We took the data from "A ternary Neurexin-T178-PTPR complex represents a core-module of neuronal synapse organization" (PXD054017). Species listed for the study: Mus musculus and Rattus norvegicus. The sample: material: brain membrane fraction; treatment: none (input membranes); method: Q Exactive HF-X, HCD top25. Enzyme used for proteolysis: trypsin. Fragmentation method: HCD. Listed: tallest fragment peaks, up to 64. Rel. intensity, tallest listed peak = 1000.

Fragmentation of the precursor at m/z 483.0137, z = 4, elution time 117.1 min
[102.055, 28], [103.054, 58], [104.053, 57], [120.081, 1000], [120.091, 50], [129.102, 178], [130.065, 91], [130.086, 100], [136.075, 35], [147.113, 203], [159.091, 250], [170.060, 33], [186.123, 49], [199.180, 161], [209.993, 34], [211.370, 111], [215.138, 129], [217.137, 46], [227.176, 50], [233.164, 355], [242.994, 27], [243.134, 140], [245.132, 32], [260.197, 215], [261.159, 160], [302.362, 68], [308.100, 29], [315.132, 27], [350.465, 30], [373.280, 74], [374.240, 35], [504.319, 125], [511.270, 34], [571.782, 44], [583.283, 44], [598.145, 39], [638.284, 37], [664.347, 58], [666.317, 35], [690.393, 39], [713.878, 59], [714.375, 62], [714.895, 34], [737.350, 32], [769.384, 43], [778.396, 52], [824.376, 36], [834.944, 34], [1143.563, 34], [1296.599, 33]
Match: FLLEVGKHDEAWMILK
Match confidence: confident, 99%
Lower-ranked matches: none
Modifications: none
Elemental formula: C91H141N21O23S
Monoisotopic mass: 1928.0230 Da
Precursor error: +1.4 ppm
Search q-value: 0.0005
Neutral mass: 1928.026 Da
Residues whose order the peaks leave open: F1-L2, G6-K7, H8-A11
Identified fragments: imm(F) at 120.081, a2+ at 233.164, imm(W) at 159.091, y2+ at 260.197, y1+ at 147.113, y1-H2O+ at 129.102, internal LL-CO at 199.180, b2+ at 261.159, internal LE at 243.134, internal LE-CO at 215.138, y4+ at 504.319, y1-NH3+ at 130.086, y3+ at 373.280, y12++ iso1 at 714.375, y12++ at 713.878, y11++ at 664.347, imm(M) at 104.053, y13++ at 778.396, internal LL at 227.176, internal GK at 186.123, internal MI-CO at 217.137, y9++ at 571.782, y13-H2O++ at 769.384, y5+ at 690.393, b3+ at 374.240, y14++ at 834.944, b9-H2O++ at 511.270, internal MI at 245.132, imm(E) at 102.055